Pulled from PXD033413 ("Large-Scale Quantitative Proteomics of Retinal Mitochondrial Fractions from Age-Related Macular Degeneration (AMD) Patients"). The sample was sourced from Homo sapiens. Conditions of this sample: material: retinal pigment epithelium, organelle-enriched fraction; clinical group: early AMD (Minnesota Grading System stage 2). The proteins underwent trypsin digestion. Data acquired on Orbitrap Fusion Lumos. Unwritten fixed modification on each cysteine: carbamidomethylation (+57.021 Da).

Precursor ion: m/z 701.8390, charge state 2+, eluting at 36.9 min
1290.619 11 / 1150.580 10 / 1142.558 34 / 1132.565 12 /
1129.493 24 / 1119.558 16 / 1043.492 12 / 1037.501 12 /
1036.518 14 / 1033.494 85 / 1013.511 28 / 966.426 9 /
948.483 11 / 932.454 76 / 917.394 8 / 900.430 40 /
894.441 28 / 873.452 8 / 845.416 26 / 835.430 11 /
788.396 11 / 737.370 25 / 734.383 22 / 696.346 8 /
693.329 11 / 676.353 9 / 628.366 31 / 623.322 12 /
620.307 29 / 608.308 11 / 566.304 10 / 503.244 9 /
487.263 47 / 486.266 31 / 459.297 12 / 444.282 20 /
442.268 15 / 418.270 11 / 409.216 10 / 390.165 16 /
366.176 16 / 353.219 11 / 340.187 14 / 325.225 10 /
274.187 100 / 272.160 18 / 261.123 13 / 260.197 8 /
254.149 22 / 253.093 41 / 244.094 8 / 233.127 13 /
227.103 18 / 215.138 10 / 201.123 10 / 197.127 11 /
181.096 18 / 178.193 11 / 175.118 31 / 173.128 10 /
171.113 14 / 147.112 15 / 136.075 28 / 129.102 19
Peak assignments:
- y2, 274.187
- y7, 900.430
- y9, 1142.558
- y1, 175.118
- y4, 486.266
- y10²⁺, 620.307
- y8, 1013.511
- immonium Y, 136.075
- y6, 737.370
- b9, 1129.493
- b3, 390.165
- int(PEL), 340.187
- b2, 261.123
- a2, 233.127
- y5, 623.322
- precursor-NH3²⁺, 693.329
- b4, 503.244
Putative IDs: {"YPELYNHPDVR": "very high, 99%"}
Modifications: none
Calculated monoisotopic mass: 1401.6677 Da
Precursor mass error: -3.0 ppm
Explained intensity: 35%
Protein: Serine/threonine-protein kinase Sgk3 (SGK3, Q96BR1)
Location: 104-114
Protein's organism: Homo sapiens
Observed mass: 1401.663 Da
Residues the ladder does not order: P8-D9